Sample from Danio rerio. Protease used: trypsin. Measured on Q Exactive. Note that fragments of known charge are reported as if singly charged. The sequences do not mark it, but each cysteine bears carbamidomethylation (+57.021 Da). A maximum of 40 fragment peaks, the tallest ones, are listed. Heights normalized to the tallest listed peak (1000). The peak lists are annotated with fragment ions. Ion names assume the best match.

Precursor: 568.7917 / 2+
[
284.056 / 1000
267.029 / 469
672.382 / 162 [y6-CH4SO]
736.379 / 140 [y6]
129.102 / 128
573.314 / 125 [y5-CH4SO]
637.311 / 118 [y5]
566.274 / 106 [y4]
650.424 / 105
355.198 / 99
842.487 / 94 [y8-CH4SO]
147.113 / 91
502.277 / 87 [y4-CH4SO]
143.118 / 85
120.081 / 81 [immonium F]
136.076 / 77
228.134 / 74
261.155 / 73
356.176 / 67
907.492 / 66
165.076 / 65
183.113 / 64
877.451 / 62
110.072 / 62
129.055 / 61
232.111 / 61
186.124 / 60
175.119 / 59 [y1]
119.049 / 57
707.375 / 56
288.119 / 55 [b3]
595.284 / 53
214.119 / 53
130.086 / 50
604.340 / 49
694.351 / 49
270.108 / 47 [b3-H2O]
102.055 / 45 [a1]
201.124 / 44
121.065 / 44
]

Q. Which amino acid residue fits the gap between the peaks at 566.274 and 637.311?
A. It works out to 71.037, which fits alanine (A) (residue mass 71.037).

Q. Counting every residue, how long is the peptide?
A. It has 10 residues.

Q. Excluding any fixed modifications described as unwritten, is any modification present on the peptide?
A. Yes. To report: oxidation on M9.

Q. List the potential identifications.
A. ETGIVAPFM[Oxidation]R
How sure: 99%
Alternatives: none close

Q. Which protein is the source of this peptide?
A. Synaptophysin (sypa, B0S5B9), residues 220 to 229.